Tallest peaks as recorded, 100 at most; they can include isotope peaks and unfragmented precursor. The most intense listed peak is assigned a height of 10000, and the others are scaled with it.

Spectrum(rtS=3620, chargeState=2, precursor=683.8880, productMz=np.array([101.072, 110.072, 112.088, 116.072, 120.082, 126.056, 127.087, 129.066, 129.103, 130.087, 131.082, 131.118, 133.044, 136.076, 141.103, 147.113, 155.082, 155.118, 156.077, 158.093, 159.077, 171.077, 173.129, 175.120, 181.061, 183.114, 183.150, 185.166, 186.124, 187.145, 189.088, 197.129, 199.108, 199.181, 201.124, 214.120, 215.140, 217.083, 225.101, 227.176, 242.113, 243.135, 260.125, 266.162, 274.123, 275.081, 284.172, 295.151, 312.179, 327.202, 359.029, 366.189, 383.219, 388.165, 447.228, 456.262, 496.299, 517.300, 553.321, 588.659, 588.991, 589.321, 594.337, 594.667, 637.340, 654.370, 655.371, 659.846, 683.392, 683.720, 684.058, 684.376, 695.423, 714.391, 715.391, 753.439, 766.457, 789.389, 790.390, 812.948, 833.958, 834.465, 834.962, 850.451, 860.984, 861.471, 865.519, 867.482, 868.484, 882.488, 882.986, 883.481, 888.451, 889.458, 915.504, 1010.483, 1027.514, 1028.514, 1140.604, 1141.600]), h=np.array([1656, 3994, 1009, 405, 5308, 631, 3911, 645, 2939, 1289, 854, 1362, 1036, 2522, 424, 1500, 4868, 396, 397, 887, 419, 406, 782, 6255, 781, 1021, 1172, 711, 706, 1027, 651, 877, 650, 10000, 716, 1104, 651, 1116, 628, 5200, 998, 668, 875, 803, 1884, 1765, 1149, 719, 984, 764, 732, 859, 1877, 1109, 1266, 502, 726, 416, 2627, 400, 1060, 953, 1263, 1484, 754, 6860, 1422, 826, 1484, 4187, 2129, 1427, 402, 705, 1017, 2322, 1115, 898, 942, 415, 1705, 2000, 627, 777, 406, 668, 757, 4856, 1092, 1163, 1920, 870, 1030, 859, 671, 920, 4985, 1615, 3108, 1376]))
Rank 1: LIIC(cam)NVTGIAHR
Estimated confidence: 99%
PTMs: carbamidomethylation on C4
Calculated monoisotopic mass: 1365.7551 Da
Protein: Transcription elongation factor SPT6 (SUPT6H, Q7KZ85)
Location: 1166-1177
Protein's organism: Homo sapiens
Assignments: Imm-H = 110.072, Imm-R-NH3 = 112.088, int. TG-CO = 131.082, Imm-C(cam) = 133.044, y1-NH3 = 158.093, int. TG = 159.077, int. VT-CO = 173.129, y1 = 175.120, int. VT-H2O = 183.114, int. NV-CO = 186.124, a2 = 199.181, int. VT = 201.124, int. NV = 214.120, b2 = 227.176, int. IC(cam) = 274.123, int. C(cam)N = 275.081, y2-NH3 = 295.151, y2 = 312.179, y3-NH3 = 366.189, y3 = 383.219, int. IC(cam)N = 388.165, y4 = 496.299, y5 = 553.321, y6-NH3 = 637.340, y6 = 654.370, y6 isotope = 655.371, y7 = 753.439, y8-NH3 = 850.451, y8 = 867.482, y8 isotope = 868.484, y9-NH3 = 1010.483, y9 = 1027.514, y9 isotope = 1028.514, y10 = 1140.604, y10 isotope = 1141.600

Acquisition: Sample from Homo sapiens. Peptides were produced with trypsin as the protease. Method used for fragmentation: HCD.